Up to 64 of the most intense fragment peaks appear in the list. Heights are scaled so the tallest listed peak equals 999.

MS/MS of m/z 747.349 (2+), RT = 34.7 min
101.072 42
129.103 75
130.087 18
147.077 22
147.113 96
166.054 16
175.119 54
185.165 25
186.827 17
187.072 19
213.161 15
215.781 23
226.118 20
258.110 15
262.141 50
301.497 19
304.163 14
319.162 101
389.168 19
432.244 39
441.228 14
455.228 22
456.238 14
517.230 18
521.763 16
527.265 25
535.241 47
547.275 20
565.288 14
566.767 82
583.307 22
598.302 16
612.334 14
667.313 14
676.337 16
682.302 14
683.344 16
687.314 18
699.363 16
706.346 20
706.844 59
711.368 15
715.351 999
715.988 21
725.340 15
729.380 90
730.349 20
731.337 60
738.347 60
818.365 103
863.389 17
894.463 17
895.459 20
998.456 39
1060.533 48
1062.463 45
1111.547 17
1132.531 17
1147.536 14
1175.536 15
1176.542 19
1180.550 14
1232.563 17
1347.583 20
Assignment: REGTGTESPM(ox)IGDK (probable)
Mods: oxidation on M10 | Formula: C59H100N18O25S | Calculated monoisotopic mass: 1492.6828 Da | Explained intensity: 63% | Precursor neutral mass: 1492.683 Da | Order not fixed by the main ion series: R1-E7, P9-M10
Ion assignments:
prec-CH4SO++: 715.351
b8: 818.365
y3: 319.162
y1: 147.113
y1-H2O: 129.103
b7: 731.337
prec-H2O++: 738.347
y2: 262.141
b10: 1062.463
y4: 432.244
b10-CH4SO: 998.456
b13: 1347.583
internal TGTE: 389.168
b11 iso1: 1176.542
y10-NH3++: 517.230
y1-NH3: 130.087
b11-CH4SO: 1111.547
b12: 1232.563
y6: 676.337
b11: 1175.536
y6-CH4SO: 612.334

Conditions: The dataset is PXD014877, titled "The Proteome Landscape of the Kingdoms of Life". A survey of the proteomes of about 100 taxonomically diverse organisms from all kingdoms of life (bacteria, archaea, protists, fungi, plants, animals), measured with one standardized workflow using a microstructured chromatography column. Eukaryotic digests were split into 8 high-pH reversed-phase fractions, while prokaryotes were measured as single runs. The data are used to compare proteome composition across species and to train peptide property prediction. The sample: organism: Gallus gallus; fraction: high-pH fraction 7. Protease: trypsin. Instrument: Q Exactive; fragmentation: HCD.